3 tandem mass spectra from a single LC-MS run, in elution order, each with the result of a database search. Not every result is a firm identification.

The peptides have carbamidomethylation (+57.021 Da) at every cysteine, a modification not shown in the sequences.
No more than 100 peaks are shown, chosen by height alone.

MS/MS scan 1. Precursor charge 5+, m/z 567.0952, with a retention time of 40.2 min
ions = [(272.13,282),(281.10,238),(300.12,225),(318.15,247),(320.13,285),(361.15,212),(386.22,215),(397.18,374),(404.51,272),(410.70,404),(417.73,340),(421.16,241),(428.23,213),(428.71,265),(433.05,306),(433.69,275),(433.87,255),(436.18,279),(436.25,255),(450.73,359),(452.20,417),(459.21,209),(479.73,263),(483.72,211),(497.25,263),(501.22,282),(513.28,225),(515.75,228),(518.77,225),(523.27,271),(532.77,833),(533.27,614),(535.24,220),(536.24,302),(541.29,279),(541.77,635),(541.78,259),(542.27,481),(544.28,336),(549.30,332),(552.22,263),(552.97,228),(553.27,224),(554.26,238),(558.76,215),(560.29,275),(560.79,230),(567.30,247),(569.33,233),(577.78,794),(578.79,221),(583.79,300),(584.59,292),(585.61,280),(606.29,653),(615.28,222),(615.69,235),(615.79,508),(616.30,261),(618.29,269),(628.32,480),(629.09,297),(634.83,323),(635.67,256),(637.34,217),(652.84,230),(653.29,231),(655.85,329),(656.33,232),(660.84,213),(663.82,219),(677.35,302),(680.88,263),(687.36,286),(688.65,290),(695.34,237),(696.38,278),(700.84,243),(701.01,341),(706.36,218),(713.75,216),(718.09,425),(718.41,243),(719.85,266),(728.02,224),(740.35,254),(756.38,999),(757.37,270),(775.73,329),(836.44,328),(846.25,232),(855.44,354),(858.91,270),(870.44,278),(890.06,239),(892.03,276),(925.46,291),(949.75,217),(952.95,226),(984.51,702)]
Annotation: y(4)-H2O at 386.22, y(5)-H2O at 523.27, y(5) at 541.29, b(10)^2 at 541.77, y(10)^2 at 549.30, b(11)^2 at 615.28, y(6) at 628.32, y(7) at 756.38, y(7)+i at 757.37, y(8) at 855.44, y(9) at 984.51
Proposed sequence: EAEIKNGRLAM(+15.99)IGMFGLEVQSHVTGK
Confidence: moderate
Next best: EAEIKNGRLAMIGM(+15.99)FGLEVQSHVTGK, very low
The doubt is over which residue is modified.
Observed mass: 2830.440 Da

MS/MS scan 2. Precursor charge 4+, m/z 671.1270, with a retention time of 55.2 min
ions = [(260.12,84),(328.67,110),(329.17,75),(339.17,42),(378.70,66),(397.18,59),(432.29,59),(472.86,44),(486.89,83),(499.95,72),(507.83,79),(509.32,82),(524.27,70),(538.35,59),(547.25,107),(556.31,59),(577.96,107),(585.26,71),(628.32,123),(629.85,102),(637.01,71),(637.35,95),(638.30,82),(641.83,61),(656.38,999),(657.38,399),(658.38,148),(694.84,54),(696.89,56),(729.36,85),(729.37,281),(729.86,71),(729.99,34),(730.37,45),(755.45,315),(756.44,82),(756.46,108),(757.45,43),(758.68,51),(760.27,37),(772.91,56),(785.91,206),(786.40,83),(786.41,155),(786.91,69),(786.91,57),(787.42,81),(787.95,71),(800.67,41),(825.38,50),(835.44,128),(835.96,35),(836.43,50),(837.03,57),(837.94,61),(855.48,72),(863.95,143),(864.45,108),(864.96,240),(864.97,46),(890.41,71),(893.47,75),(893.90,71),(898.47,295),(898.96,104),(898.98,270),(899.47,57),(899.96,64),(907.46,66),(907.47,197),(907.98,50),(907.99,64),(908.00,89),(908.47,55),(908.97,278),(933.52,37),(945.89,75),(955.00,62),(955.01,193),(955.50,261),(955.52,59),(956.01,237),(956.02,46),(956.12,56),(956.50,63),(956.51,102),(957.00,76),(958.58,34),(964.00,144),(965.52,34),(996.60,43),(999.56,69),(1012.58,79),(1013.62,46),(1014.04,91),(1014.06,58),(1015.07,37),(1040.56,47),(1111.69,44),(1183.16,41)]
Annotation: y(6)^2 at 328.67, b(4)-H2O at 397.18, b(13)^3 at 486.89, y(6) at 656.38, y(6)+i at 657.38, b(13)^2 at 729.37, y(7) at 755.45, y(7)+i at 756.44, b(14)^2 at 785.91, b(15)^2 at 835.44, b(16)^2 at 863.95, b(17)-H2O^2 or a(8) at 898.47, b(17)^2 at 907.47, b(18)-H2O^2 at 955.01, y(9) at 955.50, y(18)^2 at 956.51, b(18)^2 at 964.00, y(10) at 1012.58, b(19)^2 at 1014.04, y(11) at 1111.69
Proposed sequence: VSEVFHARLSM(+15.99)LAIVGSIVPELLGK
Confidence: high
Next best: n/a
Bond coverage: 8 of 24
Observed mass: 2680.479 Da

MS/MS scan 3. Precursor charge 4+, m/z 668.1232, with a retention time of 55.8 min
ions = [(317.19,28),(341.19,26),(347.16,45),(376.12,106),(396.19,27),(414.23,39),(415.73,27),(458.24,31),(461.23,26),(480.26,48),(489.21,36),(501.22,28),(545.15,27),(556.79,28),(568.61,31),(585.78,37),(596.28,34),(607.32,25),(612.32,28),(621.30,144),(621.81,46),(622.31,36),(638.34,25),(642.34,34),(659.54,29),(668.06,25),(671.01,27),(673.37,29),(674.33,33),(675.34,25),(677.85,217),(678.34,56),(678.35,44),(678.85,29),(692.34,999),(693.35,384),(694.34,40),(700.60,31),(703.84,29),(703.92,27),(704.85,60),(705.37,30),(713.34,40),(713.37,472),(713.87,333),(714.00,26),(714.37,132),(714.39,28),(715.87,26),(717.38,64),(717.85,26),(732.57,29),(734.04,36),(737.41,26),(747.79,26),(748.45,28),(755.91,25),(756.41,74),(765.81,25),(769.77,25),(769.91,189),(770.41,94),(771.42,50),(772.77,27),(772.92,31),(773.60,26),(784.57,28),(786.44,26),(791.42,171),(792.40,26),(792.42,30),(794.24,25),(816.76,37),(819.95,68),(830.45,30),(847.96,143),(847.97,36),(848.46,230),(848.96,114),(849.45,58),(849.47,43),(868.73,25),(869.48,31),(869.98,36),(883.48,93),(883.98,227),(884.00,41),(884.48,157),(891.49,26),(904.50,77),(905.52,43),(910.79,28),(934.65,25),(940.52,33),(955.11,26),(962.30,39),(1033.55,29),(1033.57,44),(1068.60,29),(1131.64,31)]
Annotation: y(3) at 317.19, y(4) at 480.26, b(11)^2 at 621.30, y(6)-H2O at 674.33, b(12)^2 at 677.85, y(6) at 692.34, y(6)+i at 693.35, b(13)^2 at 713.87, b(14)^2 at 769.91, b(7) at 770.41, b(7)+i at 771.42, y(7) at 791.42, y(7)+i at 792.40, b(16)^2 at 848.46, b(17)^2 at 883.98, y(8) at 904.50, y(8)+i at 905.52, y(11) at 1131.64
Proposed sequence: IAEVYHGRLAMLAIVGALVPDYLGK
Confidence: very high
Next best: n/a
Bond coverage: 11 of 24
Observed mass: 2668.464 Da

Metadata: Biological source: Euglena gracilis. The sample: strain: NIES-48; material: cells; treatment: aerobic; medium: nitrogen-free modified Cramer-Myers medium pH 3.5; extract: K-epsilon-GG ubiquitin remnant peptide enrichment; method: timsTOF HT, 60 min gradient, DDA. Peptides were produced with trypsin as the protease. Fragment masses are of low resolution, good to about 0.5 m/z.